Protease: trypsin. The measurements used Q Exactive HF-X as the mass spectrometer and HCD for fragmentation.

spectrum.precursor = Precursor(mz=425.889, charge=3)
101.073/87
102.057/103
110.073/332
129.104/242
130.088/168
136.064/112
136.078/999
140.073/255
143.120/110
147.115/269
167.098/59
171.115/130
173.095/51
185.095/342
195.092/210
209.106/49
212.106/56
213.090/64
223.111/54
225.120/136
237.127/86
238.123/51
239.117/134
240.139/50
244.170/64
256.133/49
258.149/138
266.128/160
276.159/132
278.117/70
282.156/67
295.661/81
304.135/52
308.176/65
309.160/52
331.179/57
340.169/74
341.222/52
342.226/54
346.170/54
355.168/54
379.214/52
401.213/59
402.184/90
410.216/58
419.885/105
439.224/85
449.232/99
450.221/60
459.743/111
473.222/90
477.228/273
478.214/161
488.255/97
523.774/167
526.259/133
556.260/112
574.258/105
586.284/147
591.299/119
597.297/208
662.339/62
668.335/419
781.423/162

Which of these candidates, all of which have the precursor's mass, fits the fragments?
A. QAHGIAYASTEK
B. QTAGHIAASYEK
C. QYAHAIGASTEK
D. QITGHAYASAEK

B

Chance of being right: 0.99
Explained peaks:
m/z 147.115: y1
m/z 276.159: y2
m/z 439.224: y3
m/z 526.259: y4
m/z 597.297: y5
m/z 668.335: y6
m/z 781.423: y7
m/z 459.743: y8++
m/z 488.255: y9++
m/z 523.774: y10++
m/z 129.104: y1-H2O
m/z 130.088: y1-NH3
m/z 258.149: y2-H2O
m/z 212.106: b2-H2O
m/z 213.090: b2-NH3
m/z 340.169: b4-H2O
m/z 477.228: b5-H2O
m/z 478.214: b5-NH3
m/z 239.117: b5-H2O++
m/z 591.299: b6-NH3
m/z 295.661: b6-H2O++
m/z 662.339: b7-NH3
m/z 331.179: b7-H2O++
m/z 410.216: b9-H2O++
m/z 101.073: a1
m/z 419.885: p-H2O+++
m/z 173.095: int TA
m/z 195.092: int GH
m/z 266.128: int AGH
m/z 308.176: int GHI
m/z 379.214: int AGHI
m/z 102.057: immonium E
m/z 110.073: immonium H
m/z 136.078: immonium Y